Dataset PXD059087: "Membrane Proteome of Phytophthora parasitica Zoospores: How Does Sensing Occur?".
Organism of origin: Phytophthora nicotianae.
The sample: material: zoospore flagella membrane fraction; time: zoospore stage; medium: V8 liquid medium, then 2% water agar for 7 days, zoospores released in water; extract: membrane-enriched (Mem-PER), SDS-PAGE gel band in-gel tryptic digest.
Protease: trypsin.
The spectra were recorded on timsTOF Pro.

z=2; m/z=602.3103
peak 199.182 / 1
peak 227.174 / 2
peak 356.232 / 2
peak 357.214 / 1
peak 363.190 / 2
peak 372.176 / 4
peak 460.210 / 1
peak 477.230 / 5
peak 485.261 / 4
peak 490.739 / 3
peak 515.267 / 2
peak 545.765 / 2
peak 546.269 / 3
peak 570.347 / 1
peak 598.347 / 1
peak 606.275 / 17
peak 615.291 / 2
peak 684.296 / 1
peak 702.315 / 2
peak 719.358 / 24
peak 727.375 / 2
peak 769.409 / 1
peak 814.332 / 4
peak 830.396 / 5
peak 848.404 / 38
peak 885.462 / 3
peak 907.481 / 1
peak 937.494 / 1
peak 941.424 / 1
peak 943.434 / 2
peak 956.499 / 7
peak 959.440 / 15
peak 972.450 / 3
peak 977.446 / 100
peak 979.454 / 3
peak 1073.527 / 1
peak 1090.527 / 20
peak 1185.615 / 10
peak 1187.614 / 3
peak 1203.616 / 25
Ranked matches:
* LLEELENSEK | high, 99%
Precursor mass error: +2.5 ppm | Share of listed intensity explained: 83% | Bonds covered: 7 of 9 | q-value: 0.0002 | Measured neutral mass: 1202.606 Da
Fragment matches:
y8+	977.446
y7+	848.404
precursor+	1203.616
y6+	719.358
y9+	1090.527
y5+	606.275
y8-H2O+	959.440
y4+	477.230
y7-H2O+	830.396
b4+	485.261
int. LEE	372.176
b2+	227.174
b6+	727.375
y3+	363.190
y9++	545.765
a5+	570.347
b5+	598.347
y4-NH3+	460.210
a2+	199.182